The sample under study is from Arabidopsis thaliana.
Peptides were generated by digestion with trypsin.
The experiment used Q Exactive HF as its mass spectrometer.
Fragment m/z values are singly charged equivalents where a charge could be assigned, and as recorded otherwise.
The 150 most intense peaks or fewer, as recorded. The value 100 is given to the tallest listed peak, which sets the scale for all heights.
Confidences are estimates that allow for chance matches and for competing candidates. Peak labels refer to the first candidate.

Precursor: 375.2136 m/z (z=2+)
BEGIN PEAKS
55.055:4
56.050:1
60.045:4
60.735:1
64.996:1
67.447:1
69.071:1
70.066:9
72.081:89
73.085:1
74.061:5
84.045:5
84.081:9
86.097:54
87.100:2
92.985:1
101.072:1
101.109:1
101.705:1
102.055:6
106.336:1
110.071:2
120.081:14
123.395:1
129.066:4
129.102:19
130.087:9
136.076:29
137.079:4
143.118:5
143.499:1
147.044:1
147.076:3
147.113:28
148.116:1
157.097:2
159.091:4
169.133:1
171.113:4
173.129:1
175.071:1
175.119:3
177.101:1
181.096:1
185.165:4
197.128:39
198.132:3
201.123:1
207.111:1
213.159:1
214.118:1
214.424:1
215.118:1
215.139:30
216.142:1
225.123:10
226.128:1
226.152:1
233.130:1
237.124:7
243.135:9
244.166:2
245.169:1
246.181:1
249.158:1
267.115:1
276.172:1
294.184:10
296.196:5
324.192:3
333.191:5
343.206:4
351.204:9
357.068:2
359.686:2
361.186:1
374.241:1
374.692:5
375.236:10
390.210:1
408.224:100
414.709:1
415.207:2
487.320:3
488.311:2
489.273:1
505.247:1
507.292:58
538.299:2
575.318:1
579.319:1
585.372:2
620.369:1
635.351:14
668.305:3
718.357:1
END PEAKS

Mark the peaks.
* 147.113 = y1 +K
* 294.184 = y2 +F
* 351.204 = y3 +G
* 408.224 = y4 +G
* 507.292 = y5 +V
* 620.369 = y6 +L
* 243.135 = b2 +EL
* 129.102 = y1-H2O
* 130.087 = y1-NH3
* 276.172 = y2-H2O
* 333.191 = y3-H2O
* 225.123 = b2-H2O
* 324.192 = b3-H2O
* 102.055 = a1
* 215.139 = a2
* 157.097 = int(VG)
* 185.165 = int(LV-CO)
* 213.159 = int(LV)
* 214.118 = int(VGG)
* 361.186 = int(VGGF)
* 72.081 = imm. V
* 84.045 = imm. E-H2O
* 84.081 = imm. K-NH3
* 86.097 = imm. L/I
* 101.109 = imm. K
* 120.081 = imm. F
* 73.085 = imm. V 13C
* 87.100 = imm. L/I 13C
* 148.116 = y1 13C
* 216.142 = a2 13C
* 226.128 = b2-H2O 13C

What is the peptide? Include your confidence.
ELVGGFK - 99%

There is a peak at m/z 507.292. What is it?
The peak at m/z 507.292 is the ion y5, which here means the last 5 residues (VGGFK), charge 1+.

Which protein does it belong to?
(thale cress) hypothetical protein (AXX17_At5g56720, A0A178UDG0), residues 284 to 290.

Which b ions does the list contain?
b2.